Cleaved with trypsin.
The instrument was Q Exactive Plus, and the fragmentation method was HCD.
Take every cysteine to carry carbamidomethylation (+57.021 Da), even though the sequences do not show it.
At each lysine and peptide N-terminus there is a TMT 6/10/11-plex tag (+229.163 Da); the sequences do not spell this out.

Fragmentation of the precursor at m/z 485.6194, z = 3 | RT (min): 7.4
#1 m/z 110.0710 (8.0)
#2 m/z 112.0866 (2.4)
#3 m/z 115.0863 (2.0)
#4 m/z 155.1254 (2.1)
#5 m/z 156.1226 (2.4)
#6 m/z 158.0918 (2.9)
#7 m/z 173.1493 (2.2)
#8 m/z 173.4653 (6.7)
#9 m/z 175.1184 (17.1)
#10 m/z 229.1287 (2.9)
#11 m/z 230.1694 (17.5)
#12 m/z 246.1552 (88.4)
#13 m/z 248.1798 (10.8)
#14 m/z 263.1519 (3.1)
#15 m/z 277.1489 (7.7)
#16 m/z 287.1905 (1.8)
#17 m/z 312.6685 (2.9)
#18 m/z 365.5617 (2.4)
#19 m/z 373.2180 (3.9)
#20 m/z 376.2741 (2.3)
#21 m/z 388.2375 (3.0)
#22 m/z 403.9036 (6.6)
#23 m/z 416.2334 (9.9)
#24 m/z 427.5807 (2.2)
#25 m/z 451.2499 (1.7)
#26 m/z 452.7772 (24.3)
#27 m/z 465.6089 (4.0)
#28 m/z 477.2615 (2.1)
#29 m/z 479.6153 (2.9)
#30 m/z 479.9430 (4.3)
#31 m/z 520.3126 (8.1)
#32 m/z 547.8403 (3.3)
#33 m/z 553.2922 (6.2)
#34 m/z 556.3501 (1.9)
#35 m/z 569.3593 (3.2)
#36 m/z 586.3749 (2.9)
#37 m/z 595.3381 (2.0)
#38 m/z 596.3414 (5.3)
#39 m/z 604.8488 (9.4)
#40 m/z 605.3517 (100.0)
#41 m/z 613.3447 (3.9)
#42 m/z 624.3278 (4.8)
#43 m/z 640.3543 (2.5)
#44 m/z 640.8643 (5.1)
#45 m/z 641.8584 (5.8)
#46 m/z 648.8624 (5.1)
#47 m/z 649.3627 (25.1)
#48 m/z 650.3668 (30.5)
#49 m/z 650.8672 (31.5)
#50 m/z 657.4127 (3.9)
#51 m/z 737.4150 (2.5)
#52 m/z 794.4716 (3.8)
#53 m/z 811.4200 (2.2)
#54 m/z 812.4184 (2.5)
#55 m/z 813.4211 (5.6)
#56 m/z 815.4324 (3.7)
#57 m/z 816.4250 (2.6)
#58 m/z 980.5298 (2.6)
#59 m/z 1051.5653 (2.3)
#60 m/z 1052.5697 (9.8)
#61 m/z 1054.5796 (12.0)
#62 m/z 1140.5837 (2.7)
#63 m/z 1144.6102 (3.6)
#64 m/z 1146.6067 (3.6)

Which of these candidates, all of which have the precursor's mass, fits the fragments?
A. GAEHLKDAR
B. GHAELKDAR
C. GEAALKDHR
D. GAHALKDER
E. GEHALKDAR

E, i.e. GEHALKDAR. Per candidate, the matched b and y ions number 9 for A, 9 for B, 5 for C, 3 for D and 13 for E.

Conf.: 99%
Ions assigned:
110.0710 → Imm-H
112.0866 → Imm-R-NH3
158.0918 → y(1)-NH3
175.1184 → y(1)
229.1287 → y(2)-NH3
230.1694 → cleaved tag
246.1552 → y(2)
277.1489 → b(3)++
287.1905 → b(1)
312.6685 → b(4)++
388.2375 → a(2)
416.2334 → b(2)
479.6153 → precursor-H2O+++
479.9430 → precursor-NH3+++
520.3126 → y(7)++
547.8403 → b(6)++
553.2922 → b(3)
586.3749 → int. LKD
596.3414 → b(7)-H2O++
605.3517 → b(7)++
624.3278 → b(4)
640.8643 → b(8)++
657.4127 → int. ALKD
737.4150 → b(5)